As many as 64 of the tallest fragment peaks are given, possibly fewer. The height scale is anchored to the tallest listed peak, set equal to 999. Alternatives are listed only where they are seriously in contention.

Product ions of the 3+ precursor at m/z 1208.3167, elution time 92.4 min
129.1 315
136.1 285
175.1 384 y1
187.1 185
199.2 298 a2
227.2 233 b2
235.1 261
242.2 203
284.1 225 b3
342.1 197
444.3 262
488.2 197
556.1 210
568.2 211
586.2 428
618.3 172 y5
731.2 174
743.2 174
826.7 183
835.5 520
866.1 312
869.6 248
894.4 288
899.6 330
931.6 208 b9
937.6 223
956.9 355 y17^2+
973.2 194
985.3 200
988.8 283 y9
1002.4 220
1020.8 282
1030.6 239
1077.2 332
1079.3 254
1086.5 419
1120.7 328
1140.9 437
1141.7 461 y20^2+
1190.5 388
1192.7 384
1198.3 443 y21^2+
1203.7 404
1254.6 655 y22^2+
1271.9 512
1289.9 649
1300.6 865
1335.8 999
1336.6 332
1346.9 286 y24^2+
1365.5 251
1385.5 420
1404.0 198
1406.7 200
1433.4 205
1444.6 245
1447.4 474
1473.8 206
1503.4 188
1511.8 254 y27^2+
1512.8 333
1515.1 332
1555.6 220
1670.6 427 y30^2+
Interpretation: LIGSDDQSDIALLQIQNPSK[Carbamyl]LTQIAIADSDKLR
Confidence: 0.50
Could also be: another sequence or form - 0.50

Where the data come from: Protease for the digest: trypsin. The spectra come from Orbitrap Fusion, and fragmentation was by HCD. Fragments were measured at unit resolution, so match them within 0.5 m/z.